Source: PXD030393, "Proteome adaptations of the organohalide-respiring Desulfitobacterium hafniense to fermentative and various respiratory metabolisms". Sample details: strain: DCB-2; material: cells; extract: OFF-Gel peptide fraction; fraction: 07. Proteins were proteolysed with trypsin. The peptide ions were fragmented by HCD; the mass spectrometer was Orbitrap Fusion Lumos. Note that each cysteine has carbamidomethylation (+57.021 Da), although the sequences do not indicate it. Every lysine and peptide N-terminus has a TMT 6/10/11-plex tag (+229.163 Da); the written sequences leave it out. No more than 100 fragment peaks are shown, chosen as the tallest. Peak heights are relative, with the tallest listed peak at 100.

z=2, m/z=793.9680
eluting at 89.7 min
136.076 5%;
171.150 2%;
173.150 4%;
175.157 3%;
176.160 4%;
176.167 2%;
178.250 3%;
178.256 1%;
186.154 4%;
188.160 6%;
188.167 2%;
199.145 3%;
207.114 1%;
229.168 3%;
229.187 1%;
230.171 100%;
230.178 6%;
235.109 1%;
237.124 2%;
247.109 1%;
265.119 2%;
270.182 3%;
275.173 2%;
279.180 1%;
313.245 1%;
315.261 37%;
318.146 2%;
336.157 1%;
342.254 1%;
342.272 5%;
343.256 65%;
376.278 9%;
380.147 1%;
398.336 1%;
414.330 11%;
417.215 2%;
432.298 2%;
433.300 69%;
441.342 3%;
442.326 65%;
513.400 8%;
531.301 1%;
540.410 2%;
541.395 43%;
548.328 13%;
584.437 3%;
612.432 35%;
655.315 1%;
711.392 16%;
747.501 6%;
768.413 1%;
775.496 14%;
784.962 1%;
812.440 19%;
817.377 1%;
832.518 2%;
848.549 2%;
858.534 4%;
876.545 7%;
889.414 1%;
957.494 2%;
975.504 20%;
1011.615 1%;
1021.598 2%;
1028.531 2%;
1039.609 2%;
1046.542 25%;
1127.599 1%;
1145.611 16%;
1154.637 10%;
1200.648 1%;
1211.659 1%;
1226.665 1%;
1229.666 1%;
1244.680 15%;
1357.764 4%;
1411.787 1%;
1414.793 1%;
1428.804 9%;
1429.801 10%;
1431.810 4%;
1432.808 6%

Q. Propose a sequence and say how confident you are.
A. IVVAYTYDGK
How sure: secure

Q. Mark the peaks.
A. {"imm Y": 136.076, "int VV-CO": 171.150, "int VV": 199.145, "int AY-CO": 207.114, "whole tag": 230.171, "int AY": 235.109, "int YT-CO": 237.124, "int YT-H2O": 247.109, "int YT": 265.119, "int VVA": 270.182, "a1": 315.261, "int AYT-H2O": 318.146, "int AYT": 336.157, "b1": 343.256, "y1": 376.278, "int TYD": 380.147, "a2": 414.330, "y2": 433.300, "b2": 442.326, "a3": 513.400, "y3-NH3": 531.301, "b3": 541.395, "y3": 548.328, "a4": 584.437, "b4": 612.432, "y4": 711.392, "a5": 747.501, "b5": 775.496, "parent-H2O^2": 784.962, "y5": 812.440, "a6": 848.549, "b6-H2O": 858.534, "b6": 876.545, "y6-H2O": 957.494, "y6": 975.504, "a7": 1011.615, "b7-H2O": 1021.598, "y7-H2O": 1028.531, "b7": 1039.609, "y7": 1046.542, "y8-H2O": 1127.599, "y8": 1145.611, "b8": 1154.637, "b9": 1211.659, "y9-H2O": 1226.665, "y9": 1244.680}

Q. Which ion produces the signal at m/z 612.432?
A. m/z 612.432 is identified as b4, representing the first 4 residues (IVVA), charge 1+.